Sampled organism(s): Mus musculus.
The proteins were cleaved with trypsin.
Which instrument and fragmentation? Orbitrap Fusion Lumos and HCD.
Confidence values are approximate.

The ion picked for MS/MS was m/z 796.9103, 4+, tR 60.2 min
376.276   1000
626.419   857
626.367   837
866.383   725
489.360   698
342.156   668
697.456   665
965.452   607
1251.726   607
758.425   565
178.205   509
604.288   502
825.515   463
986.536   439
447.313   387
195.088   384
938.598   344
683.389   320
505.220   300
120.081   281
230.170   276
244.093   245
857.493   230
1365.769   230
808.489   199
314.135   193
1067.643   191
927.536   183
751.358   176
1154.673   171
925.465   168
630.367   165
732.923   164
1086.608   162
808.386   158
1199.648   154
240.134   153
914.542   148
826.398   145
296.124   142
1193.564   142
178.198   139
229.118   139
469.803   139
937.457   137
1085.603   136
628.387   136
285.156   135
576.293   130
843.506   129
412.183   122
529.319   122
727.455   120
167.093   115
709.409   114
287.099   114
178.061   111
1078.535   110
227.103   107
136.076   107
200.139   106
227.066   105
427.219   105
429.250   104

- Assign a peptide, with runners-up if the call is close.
  GHFYVFDVLDQDGNIVNPSEIQAHLK(tmt) (near certain, 99%)

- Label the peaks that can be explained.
  y(1)	376.276
y(3)	626.419
y(9)++	626.367
b(7)	866.383
y(2)	489.360
b(3)	342.156
y(4)	697.456
b(8)	965.452
y(9)	1251.726
b(5)	604.288
y(5)	825.515
b(2)	195.088
y(6)	938.598
y(10)++	683.389
b(4)	505.220
imm F	120.081
intact tag	230.170
int. DQ	244.093
y(10)	1365.769
y(5)-NH3	808.489
int. PSE	314.135
y(7)	1067.643
b(6)	751.358
y(8)	1154.673
y(11)++	732.923
int. PSE-H2O	296.124
b(10)	1193.564
int. LD	229.118
y(6)++	469.803
a(8)	937.457
int. GNI	285.156
a(5)	576.293
a(2)	167.093
int. DGN	287.099
b(9)	1078.535
imm Y	136.076
int. PSEI	427.219

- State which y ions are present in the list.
  y1, y2, y3, y4, y5, y6, y7, y8, y9, y10 and y11.

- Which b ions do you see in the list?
  b2, b3, b4, b5, b6, b7, b8, b9 and b10.

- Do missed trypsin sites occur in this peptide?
  The peptide contains none.